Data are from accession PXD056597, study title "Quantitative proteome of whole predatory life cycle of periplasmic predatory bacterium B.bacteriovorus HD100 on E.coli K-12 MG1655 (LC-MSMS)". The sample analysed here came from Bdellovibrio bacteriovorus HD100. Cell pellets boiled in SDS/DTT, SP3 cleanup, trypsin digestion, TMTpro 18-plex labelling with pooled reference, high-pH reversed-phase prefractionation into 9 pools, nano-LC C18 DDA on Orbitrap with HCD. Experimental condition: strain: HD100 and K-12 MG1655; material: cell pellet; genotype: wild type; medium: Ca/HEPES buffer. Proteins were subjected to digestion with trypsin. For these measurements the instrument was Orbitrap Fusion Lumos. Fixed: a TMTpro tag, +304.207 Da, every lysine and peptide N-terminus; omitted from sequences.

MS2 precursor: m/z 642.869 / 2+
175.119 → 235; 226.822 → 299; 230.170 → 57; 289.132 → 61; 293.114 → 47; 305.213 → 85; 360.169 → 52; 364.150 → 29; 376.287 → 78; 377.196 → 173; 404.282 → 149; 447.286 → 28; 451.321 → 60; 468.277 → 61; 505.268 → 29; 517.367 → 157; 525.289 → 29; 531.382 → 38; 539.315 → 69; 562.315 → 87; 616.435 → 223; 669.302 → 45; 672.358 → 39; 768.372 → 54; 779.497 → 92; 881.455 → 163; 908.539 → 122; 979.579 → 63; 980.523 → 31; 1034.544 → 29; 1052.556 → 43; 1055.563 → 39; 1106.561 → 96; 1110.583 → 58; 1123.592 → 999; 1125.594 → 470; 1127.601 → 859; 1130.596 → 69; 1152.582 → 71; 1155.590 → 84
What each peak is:
175.119  y1
289.132  y2-NH3
305.213  tag ion
360.169  y3-NH3
364.150  internal-YEA
376.287  a1
377.196  y3
404.282  b1
505.268  internal-LVYE
517.367  b2
616.435  b3
669.302  y5
768.372  y6
779.497  b4
881.455  y7
908.539  b5
979.579  b6
Best candidate: VLVYEAMR (near certain, 99%)
Mods: only the fixed ones; Formula: C52[13C]7H98N12[15N]2O15S; Intensity explained: 33%; Bond coverage: 7 of 7; Protein match: Uracil phosphoribosyltransferase (upp, Q6MMU2); Stretches of unproven order: none